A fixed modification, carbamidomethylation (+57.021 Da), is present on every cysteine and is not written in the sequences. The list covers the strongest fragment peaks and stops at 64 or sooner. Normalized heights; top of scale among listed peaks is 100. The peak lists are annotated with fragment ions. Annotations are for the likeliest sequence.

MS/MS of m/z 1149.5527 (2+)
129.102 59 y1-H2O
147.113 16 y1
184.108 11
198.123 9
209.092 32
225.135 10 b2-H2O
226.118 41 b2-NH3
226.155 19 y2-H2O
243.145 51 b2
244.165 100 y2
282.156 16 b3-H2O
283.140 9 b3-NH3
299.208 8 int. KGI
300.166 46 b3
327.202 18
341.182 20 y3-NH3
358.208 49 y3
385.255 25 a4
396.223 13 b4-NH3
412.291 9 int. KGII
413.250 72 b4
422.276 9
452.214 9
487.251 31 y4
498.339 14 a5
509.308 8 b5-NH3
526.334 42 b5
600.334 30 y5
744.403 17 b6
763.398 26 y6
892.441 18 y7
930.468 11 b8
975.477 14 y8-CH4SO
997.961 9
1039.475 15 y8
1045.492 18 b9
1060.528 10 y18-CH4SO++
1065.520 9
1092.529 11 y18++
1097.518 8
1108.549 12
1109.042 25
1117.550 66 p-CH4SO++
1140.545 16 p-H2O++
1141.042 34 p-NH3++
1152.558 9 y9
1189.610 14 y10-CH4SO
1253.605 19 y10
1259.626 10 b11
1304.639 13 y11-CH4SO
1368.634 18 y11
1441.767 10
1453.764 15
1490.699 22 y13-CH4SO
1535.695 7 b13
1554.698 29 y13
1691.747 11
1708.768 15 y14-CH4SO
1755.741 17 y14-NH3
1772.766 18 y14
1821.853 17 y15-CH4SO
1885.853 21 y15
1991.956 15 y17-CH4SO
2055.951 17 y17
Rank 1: NKGIIW[+31.9898]GEDTLM[+15.9949]EYLENPK (high)
Formula: C101H156N24O35S | Precursor error: +1.0 ppm | Neutral mass: 2297.091 Da | Order not shown by the fragments: G7-E8

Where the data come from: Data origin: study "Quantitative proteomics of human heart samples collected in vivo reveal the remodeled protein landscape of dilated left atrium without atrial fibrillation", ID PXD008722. The specimen is from Homo sapiens. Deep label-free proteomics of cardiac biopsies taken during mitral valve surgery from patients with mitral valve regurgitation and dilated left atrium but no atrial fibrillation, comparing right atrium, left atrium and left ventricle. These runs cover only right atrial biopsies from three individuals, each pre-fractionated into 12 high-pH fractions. The sample: material: right atrium biopsy; clinical group: mitral valve regurgitation; fraction: 1. Proteolysis was carried out with trypsin. The spectra come from Q Exactive, and fragmentation was by HCD.